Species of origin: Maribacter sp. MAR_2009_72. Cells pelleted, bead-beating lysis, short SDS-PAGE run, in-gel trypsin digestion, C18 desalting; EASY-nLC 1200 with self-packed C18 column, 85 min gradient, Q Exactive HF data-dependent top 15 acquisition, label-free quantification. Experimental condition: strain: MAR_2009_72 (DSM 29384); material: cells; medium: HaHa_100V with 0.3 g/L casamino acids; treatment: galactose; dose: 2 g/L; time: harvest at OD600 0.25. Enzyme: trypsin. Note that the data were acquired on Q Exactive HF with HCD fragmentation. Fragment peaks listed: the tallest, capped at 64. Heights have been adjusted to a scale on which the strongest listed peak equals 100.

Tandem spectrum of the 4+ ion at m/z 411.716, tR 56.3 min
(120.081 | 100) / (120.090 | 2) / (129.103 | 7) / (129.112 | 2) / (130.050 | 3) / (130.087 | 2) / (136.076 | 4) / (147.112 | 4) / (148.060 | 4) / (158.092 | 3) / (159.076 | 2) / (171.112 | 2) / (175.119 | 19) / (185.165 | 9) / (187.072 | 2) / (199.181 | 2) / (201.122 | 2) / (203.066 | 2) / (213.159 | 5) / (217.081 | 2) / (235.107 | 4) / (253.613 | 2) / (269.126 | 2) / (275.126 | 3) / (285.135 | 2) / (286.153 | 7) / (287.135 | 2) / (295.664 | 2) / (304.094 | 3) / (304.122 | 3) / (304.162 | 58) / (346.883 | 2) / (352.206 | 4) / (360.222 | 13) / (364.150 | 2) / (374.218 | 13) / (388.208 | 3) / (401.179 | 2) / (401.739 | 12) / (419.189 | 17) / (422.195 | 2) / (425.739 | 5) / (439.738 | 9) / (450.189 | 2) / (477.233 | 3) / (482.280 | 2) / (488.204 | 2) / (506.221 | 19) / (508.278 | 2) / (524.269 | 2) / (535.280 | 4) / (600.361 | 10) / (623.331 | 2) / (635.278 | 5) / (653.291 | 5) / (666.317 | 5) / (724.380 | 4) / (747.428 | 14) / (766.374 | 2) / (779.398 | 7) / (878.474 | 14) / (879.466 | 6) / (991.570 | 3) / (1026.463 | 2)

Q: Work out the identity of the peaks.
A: 175.12 y1+, 304.16 y2+, 419.19 y3+, 506.22 y4+, 253.61 y4++, 653.29 y5+, 766.37 y6+, 213.16 b2+, 600.36 b5+, 747.43 b6+, 374.22 b6++, 878.47 b7+, 439.74 b7++, 158.09 y1-NH3+, 286.15 y2-H2O+, 287.14 y2-NH3+, 401.18 y3-H2O+, 488.20 y4-H2O+, 635.28 y5-H2O+, 1026.46 y8-H2O+, 185.17 a2+, 203.07 internal SD, 235.11 internal FS, 275.13 internal HH, 285.14 internal HF, 388.21 internal IHH, 422.20 internal HHF, 535.28 internal IHHF, 120.08 immonium F, 129.11 immonium R

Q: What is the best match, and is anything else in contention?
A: VLIHHFMLFSDER (near certain)

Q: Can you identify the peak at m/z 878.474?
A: You are looking at b7+ at m/z 878.474, which corresponds to the first 7 residues (VLIHHFM), charge 1+.

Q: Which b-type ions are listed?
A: b2, b5, b6 and b7.

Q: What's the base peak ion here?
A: m/z 120.081 is assigned as immonium F, that is, the immonium ion of phenylalanine.